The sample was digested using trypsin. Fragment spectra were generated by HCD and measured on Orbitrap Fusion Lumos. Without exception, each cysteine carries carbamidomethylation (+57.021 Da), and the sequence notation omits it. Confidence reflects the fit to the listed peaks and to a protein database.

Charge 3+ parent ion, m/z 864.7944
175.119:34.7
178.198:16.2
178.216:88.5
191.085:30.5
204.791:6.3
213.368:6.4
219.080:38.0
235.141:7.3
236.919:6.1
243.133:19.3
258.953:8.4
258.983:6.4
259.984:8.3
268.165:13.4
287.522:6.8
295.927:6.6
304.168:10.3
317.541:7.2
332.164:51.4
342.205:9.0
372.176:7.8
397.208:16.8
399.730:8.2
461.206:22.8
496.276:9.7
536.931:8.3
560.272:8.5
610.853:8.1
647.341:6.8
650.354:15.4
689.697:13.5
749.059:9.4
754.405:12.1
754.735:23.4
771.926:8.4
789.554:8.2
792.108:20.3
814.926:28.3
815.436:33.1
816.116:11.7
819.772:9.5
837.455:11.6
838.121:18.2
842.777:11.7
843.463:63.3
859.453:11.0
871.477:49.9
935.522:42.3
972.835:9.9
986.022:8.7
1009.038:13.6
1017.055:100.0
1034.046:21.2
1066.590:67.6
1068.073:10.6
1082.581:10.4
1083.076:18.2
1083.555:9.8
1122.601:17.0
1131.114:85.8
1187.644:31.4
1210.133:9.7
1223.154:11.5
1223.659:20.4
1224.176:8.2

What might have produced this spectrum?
{"M[Oxidation]ALEVYKLSLEIEQLELQRDR": "secure"}

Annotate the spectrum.
1017.055 y16++, 1131.114 y18++, 1066.590 y17++, 843.463 precursor-CH4SO+++, 332.164 b3+, 871.477 y14++, 935.522 y15++, 219.080 b2+, 175.119 y1+, 1187.644 y19++, 191.085 a2+, 814.926 y13++, 754.735 y18+++ isotope, 461.206 b4+, 792.108 y19+++, 243.133 internal LE, 1122.601 y18-NH3++, 397.208 b4-CH4SO+, 650.354 y10++, 268.165 b3-CH4SO+, 754.405 y18+++, 304.168 a3+, 496.276 b5-CH4SO+, 560.272 b5+, 372.176 internal EIE, 647.341 b11++